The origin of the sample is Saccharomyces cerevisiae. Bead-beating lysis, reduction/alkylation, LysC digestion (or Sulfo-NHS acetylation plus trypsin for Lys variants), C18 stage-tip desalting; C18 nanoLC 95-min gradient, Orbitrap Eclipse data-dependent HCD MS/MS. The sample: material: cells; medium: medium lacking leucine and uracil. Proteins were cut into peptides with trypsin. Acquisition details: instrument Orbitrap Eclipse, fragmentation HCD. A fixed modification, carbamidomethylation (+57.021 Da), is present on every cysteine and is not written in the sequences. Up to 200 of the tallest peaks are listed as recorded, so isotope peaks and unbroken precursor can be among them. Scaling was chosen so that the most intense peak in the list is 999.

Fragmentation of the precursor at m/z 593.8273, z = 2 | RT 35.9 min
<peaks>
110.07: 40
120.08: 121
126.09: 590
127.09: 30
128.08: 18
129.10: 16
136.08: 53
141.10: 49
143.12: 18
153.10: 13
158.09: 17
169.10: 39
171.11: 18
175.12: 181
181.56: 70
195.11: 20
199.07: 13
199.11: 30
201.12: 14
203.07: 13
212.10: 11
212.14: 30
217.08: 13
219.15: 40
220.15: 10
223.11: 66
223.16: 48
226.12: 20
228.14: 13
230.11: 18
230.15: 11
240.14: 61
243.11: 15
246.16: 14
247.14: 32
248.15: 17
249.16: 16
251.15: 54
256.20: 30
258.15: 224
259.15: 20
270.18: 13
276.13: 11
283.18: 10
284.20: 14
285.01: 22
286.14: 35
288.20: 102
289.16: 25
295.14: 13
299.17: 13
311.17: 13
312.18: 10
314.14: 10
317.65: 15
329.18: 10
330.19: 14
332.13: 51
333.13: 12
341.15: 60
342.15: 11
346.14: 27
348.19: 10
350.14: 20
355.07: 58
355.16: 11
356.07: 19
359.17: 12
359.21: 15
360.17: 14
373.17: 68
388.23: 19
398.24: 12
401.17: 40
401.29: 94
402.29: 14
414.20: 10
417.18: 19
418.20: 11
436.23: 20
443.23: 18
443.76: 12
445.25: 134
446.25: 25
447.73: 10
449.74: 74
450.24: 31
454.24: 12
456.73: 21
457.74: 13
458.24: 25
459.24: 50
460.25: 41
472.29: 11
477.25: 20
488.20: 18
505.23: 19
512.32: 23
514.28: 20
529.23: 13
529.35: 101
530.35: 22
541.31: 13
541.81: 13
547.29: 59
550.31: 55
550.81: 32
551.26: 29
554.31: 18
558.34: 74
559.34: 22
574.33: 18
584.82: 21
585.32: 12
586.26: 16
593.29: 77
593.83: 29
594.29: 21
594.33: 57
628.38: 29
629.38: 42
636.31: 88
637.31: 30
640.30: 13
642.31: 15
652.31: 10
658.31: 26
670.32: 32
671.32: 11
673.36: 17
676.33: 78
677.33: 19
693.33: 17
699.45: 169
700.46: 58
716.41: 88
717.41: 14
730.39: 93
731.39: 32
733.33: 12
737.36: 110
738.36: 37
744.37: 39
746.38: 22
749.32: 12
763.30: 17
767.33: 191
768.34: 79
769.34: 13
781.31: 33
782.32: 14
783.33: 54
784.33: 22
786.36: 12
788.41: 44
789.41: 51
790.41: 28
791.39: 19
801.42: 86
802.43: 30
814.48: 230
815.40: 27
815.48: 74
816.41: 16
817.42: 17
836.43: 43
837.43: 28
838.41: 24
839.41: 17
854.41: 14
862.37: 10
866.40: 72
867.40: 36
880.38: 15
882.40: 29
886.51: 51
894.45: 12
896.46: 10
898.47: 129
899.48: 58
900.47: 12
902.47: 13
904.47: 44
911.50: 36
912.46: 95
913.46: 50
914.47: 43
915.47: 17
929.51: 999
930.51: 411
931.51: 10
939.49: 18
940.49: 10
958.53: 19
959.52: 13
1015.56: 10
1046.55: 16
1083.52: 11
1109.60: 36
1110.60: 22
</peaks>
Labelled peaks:
mz,ion
175.12,y1
288.20,y2
401.29,y3
529.35,y4
699.45,y5
814.48,y6
929.51,y7
550.31,y8^2
258.15,b2
373.17,b3
488.20,b4
658.31,b5
786.36,b6
158.09,y1-17
512.32,y4-17
911.50,y7-18
541.31,y8-18^2
240.14,b2-18
355.16,b3-18
640.30,b5-18
230.15,a2
584.82,precursor-18^2
593.83,precursor^2
401.17,int. K(ac)DD
414.20,int. DK(ac)Q
529.23,int. DDK(ac)Q
126.09,imm K(ac)-17
143.12,imm K(ac)
127.09,imm K(ac)-17 13C
259.15,b2 13C
402.29,y3 13C
530.35,y4 13C
541.81,y8-18^2 13C
550.81,y8^2 13C
585.32,precursor-18^2 13C
700.46,y5 13C
815.48,y6 13C
930.51,y7 13C
931.51,y7 13C2
First choice: SK(ac)DDK(ac)QLLR, 90%
Formula: C50H87N15O18; Monoisotopic mass: 1185.6354 Da; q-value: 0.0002; Source protein: Ribosome assembly protein 1 (RIA1, P53893); Protein positions: 336-344; Precursor neutral mass: 1185.640 Da; Order not shown by the fragments: none